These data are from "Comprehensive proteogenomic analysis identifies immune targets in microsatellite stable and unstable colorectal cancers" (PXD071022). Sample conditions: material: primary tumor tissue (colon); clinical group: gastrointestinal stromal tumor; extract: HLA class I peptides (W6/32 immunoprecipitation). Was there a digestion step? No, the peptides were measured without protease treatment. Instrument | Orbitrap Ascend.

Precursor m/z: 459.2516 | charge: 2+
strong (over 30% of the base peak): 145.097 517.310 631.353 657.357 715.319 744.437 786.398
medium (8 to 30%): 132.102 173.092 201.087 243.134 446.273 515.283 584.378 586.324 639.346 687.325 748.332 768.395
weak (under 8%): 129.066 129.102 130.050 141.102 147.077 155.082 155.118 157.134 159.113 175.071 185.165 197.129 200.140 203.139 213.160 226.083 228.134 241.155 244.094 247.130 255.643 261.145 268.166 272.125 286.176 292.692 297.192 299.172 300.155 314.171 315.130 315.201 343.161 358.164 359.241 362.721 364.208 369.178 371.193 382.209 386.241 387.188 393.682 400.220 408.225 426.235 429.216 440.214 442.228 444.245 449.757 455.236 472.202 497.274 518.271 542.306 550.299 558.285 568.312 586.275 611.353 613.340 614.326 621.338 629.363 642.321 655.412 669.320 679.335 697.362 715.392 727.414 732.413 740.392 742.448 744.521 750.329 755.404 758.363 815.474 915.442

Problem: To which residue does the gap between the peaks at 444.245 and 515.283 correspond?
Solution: For a gap of 71.038, the match is alanine (A), with residue mass 71.037.

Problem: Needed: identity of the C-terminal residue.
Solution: Leucine or isoleucine (L/I)

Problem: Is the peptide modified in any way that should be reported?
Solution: Negative.

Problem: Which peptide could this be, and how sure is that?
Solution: KSVEAAAEL, probability 99%

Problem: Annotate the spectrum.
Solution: 132.10 (y1), 243.13 (y2-H2O), 261.15 (y2), 272.13 (int EAA), 297.19 (b3-H2O), 300.16 (int VEA), 314.17 (y3-H2O), 315.20 (b3), 343.16 (int EAAA), 371.19 (int VEAA), 387.19 (int SVEA), 426.24 (b4-H2O), 444.25 (b4), 497.27 (b5-H2O), 515.28 (b5), 568.31 (b6-H2O), 586.32 (b6), 629.36 (a7), 639.35 (b7-H2O), 657.36 (b7), 768.40 (b8-H2O), 786.40 (b8)
Probably mixed in: TAINASRAL, charge 2, m/z 458.76; its peaks: 173.09 (b2), 203.14 (y2), 286.18 (b3), 359.24 (y3), 400.22 (b4), 446.27 (y4), 517.31 (y5), 558.29 (b6), 631.35 (y6), 744.44 (y7), 815.47 (y8)